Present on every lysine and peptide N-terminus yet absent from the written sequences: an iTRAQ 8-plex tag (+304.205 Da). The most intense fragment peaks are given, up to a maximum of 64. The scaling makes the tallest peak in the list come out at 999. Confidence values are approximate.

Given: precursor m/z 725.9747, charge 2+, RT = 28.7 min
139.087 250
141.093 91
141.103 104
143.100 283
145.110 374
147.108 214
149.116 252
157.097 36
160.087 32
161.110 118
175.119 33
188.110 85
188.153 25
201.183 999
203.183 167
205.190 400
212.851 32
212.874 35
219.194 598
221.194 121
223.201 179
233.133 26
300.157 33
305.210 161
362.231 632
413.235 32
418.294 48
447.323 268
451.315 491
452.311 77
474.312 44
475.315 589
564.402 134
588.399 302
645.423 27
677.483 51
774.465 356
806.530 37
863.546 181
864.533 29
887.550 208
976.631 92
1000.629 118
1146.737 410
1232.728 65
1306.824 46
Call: GIIGEIIK
Probability: 0.99
Molecular formula: C53[13C]14H119N15[15N]2O17; Monoisotopic mass: 1449.9380 Da; Precursor error: -2.2 ppm; Residues the ladder does not order: none
Fragment ions: 362.231 b1, 475.315 b2, 451.315 y1, 774.465 b5, 588.399 b3, 447.323 a2, 887.550 b6, 863.546 y5, 305.210 tag ion, 564.402 y2, 1000.629 b7, 976.631 y6, 677.483 y3, 806.530 y4, 300.157 int. IGE, 413.235 int. IIGE, 645.423 b4

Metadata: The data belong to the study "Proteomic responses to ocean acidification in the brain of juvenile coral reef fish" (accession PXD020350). In terms of species, the sample is from Acanthochromis polyacanthus. Conditions of this sample: material: whole brain; time: juvenile, 5 weeks old; extract: protein, tryptic peptides, SCX fractionated; mixed channels: control and elevated CO2 (short-term, long-term, inter-generational) for sensitive and tolerant parental phenotypes. The sample was digested using trypsin. Run on Q Exactive HF.